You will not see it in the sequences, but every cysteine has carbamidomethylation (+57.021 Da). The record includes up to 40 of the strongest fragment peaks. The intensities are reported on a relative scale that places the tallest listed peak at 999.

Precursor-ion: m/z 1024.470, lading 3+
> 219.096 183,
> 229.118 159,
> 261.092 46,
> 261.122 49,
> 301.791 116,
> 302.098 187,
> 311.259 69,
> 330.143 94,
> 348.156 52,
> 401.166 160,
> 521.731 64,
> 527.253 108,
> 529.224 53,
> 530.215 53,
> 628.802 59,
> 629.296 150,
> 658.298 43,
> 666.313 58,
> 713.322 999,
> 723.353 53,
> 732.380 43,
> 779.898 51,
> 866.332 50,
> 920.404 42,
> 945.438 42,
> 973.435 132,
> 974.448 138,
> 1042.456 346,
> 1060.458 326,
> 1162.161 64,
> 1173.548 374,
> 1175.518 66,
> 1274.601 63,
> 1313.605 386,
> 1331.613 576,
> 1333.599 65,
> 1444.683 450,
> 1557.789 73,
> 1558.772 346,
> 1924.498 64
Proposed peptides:
1) RPASN[Deamidated]ADPYSITGIIMETCFGAVDDAVEA | 0.85
Formula: C131H203N33O48S2 | Explained intensity: 79% | Backbone bonds with an ion: 10 of 28 | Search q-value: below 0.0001 | Protein's organism: Sordaria macrospora | Stretches of unproven order: R1-N5, A6-D7, P8-Y9, M16-V27, E28-A29
Peak annotations: y2+ at 219.096; internal-VE at 229.118; internal-ME at 261.092; internal-PY at 261.122; internal-N[Deamidated]AD at 302.098; b7-H2O++ at 348.156; internal-AVDD at 401.166; b10-H2O++ at 521.731; b5+ at 527.253; b12-H2O++ at 628.802; b12-NH3++ at 629.296; b13++ at 666.313; b7+ at 713.322; a9+ at 945.438; b9+ at 973.435; b10-H2O+ at 1042.456; b10+ at 1060.458; b11+ at 1173.548; b12+ at 1274.601; b13-H2O+ at 1313.605; b13+ at 1331.613; b25-NH3++ at 1333.599; b14+ at 1444.683; b15+ at 1557.789

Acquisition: Source organism: Sordaria macrospora. Sample details: strain: R19027 (wild type); genotype: wild type; genome: PRJNA391581; material: mycelium; time: 7 days; medium: BMM liquid medium; method: trypsin digestion, pH 8. Digestion enzyme: trypsin.